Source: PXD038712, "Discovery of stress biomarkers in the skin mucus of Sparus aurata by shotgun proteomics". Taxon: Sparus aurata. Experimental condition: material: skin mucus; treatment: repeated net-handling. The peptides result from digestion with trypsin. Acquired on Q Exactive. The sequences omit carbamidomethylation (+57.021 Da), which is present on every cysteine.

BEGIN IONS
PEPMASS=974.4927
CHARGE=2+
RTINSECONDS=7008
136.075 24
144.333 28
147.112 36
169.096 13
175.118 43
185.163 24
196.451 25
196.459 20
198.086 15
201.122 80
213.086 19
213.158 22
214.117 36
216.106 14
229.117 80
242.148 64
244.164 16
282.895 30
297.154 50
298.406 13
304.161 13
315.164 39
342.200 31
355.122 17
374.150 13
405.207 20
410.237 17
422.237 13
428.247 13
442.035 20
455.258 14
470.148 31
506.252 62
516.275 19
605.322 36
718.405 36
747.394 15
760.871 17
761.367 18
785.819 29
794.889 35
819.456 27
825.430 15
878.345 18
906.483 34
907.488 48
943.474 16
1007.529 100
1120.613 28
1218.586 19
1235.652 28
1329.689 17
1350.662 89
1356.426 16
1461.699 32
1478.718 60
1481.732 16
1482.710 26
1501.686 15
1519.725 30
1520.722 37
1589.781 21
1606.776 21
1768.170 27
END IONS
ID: DLIQQDDITSTLVTTER, near certain
Molecular formula: C81H138N22O33
Precursor mass error: -4.5 ppm
Residues the ladder does not order: D1-L2
Annotated peaks:
m/z 175.12: y(1)+
m/z 185.16: LV-CO internal
m/z 201.12: a(2)+
m/z 213.16: LV internal
m/z 229.12: b(2)+
m/z 242.15: IQ internal
m/z 304.16: y(2)+
m/z 342.20: b(3)+
m/z 405.21: y(3)+
m/z 506.25: y(4)+
m/z 605.32: y(5)+
m/z 718.41: y(6)+
m/z 794.89: y(14)-H2O++
m/z 819.46: y(7)+
m/z 906.48: y(8)+
m/z 1007.53: y(9)+
m/z 1120.61: y(10)+
m/z 1235.65: y(11)+
m/z 1350.66: y(12)+
m/z 1461.70: y(13)-NH3+
m/z 1478.72: y(13)+
m/z 1606.78: y(14)+